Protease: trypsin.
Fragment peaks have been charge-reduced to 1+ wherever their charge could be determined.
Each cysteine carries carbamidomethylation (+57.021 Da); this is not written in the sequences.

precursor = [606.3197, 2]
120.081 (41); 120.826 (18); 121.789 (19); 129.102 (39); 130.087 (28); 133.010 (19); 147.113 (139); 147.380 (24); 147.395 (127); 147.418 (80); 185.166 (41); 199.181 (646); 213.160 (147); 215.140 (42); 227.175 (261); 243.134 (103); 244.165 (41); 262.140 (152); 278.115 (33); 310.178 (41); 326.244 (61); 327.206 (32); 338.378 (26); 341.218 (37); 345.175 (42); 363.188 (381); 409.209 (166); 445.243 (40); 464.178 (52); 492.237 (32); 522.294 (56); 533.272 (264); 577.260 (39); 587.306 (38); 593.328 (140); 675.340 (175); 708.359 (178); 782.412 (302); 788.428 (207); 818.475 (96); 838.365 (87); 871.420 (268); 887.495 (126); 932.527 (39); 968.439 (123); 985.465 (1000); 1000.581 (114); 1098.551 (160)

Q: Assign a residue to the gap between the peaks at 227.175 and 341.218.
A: The peaks are 114.043 apart, matching asparagine (N) with residue mass 114.043.

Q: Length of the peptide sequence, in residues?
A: It has 10 residues.

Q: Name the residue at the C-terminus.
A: K (lysine).

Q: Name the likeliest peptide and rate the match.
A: LLNYDAIFDK
Chance of being right: 0.99

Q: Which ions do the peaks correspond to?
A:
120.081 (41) imm. F; 120.826 (18) n/a; 121.789 (19) n/a; 129.102 (39) y1-H2O; 130.087 (28) y1-NH3; 133.010 (19) n/a; 147.113 (139) y1; 147.380 (24) n/a; 147.395 (127) n/a; 147.418 (80) n/a; 185.166 (41) n/a; 199.181 (646) a2; 213.160 (147) n/a; 215.140 (42) n/a; 227.175 (261) b2; 243.134 (103) n/a; 244.165 (41) n/a; 262.140 (152) y2; 278.115 (33) NY internal; 310.178 (41) n/a; 326.244 (61) n/a; 327.206 (32) n/a; 338.378 (26) n/a; 341.218 (37) b3; 345.175 (42) n/a; 363.188 (381) n/a; 409.209 (166) y3; 445.243 (40) n/a; 464.178 (52) NYDA internal; 492.237 (32) n/a; 522.294 (56) y4; 533.272 (264) n/a; 577.260 (39) n/a; 587.306 (38) n/a; 593.328 (140) y5; 675.340 (175) n/a; 708.359 (178) y6; 782.412 (302) n/a; 788.428 (207) n/a; 818.475 (96) n/a; 838.365 (87) n/a; 871.420 (268) y7; 887.495 (126) n/a; 932.527 (39) n/a; 968.439 (123) y8-NH3; 985.465 (1000) y8; 1000.581 (114) n/a; 1098.551 (160) y9

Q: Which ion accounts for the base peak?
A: m/z 985.465 is due to y8, that is, the last 8 residues (NYDAIFDK), charge 1+.

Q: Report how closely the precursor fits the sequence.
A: Theoretical m/z = 606.3190, thus error = +1.2 ppm.

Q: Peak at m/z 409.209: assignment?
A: m/z 409.209: y3, the last 3 residues (FDK), charge 1+.

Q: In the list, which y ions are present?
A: y1, y2, y3, y4, y5, y6, y7, y8 and y9.